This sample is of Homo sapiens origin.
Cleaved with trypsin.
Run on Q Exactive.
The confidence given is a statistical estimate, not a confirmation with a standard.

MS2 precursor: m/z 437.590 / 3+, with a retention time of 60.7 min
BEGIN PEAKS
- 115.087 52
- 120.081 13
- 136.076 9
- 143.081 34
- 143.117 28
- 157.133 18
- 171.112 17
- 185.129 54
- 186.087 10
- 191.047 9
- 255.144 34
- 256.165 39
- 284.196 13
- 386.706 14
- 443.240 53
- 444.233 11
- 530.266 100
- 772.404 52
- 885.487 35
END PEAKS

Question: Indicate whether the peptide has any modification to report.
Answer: Yes. The peptide carries the following: a diglycine remnant of ubiquitin on K7.

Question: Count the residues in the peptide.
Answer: 12 residues in total.

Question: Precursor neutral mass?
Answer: A neutral mass of 1309.748 Da follows from (m/z − 1.00728) × 3.

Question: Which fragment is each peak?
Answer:
530.266: y5
772.404: y6 +K(+114.04)
386.706: y6(2+)
885.487: y7 +L
143.081: b2 +AA
256.165: b3 +L
255.144: y2-NH3
115.087: a2
143.117: internal AV-CO
157.133: internal AL-CO
171.112: internal AV
185.129: internal AL
284.196: internal LAV

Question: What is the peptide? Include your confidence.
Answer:
#1 AALAVLK(+114.04)SGNPR (confidence 99%)

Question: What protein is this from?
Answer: Cyclin-A2 (CCNA2, P20248), residues 48 to 59.

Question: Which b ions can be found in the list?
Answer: b2 and b3.